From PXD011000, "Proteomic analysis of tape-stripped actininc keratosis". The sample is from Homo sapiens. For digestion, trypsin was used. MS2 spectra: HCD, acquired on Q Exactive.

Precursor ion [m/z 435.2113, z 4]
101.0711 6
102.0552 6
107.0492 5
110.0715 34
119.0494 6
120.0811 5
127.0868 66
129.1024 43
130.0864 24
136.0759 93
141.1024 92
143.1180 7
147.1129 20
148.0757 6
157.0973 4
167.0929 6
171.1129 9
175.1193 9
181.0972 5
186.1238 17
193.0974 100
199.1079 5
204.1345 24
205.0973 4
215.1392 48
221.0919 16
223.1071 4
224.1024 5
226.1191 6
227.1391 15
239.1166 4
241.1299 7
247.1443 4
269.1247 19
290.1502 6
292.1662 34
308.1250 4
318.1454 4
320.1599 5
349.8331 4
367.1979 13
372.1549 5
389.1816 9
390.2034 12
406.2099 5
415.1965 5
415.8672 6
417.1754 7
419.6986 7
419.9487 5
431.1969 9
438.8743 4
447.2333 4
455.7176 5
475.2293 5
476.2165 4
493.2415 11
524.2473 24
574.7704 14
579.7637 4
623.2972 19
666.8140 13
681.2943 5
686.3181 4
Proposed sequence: [Carbamidomethyl]-KGYSPTHREEEYGK
Chance of being right: 0.70
Could also be: none
Measured neutral mass: 1736.816 Da
Matched peaks:
| m/z | ion |
|---|---|
| 102.06 | E immonium |
| 110.07 | H immonium |
| 129.10 | y1-H2O+ |
| 130.09 | y1-NH3+ |
| 136.08 | Y immonium |
| 147.11 | y1+ |
| 186.12 | b1+ |
| 204.13 | y2+ |
| 226.12 | b2-NH3+ |
| 308.13 | internal-GYS |
| 349.83 | y8+++ |
| 367.20 | y3+ |
| 389.18 | b3-NH3+ |
| 406.21 | b3+ |
| 415.20 | internal-REE |
| 415.87 | y10+++ |
| 455.72 | y7++ |
| 475.23 | b4-H2O+ |
| 476.22 | b4-NH3+ |
| 493.24 | b4+ |
| 524.25 | y8++ |
| 574.77 | y9++ |
| 623.30 | y10++ |
| 666.81 | y11++ |
| 686.32 | b11++ |